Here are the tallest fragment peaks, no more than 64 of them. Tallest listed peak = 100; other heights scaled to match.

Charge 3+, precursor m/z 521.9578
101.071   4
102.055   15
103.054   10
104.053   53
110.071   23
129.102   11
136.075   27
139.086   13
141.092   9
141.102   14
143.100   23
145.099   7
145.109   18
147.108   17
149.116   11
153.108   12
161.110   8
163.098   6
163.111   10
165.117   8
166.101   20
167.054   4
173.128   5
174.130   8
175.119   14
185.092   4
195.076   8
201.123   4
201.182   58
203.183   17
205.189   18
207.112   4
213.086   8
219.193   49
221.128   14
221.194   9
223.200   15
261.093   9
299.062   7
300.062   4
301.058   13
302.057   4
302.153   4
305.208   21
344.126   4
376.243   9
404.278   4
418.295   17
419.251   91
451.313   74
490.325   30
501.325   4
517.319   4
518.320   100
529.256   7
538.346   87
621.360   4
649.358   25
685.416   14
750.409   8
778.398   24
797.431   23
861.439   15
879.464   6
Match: [iTRAQ8plex]-NVMETFSK[iTRAQ8plex]
Assignment confidence: confident, 99%
Also possible: none
Theoretical neutral mass: 1562.8588 Da; Intensity explained: 48%; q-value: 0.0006; Residues the ladder does not order: none
Explained peaks: 102.055 [Imm-E] | 104.053 [Imm-M] | 305.208 [tag ion] | 419.251 [b1] | 451.313 [y1] | 490.325 [a2] | 518.320 [b2] | 538.346 [y2] | 621.360 [a3] | 649.358 [b3] | 685.416 [y3] | 750.409 [a4] | 778.398 [b4] | 861.439 [b5-H2O]

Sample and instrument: The proteins were cleaved with trypsin. Analysis was carried out on Q Exactive.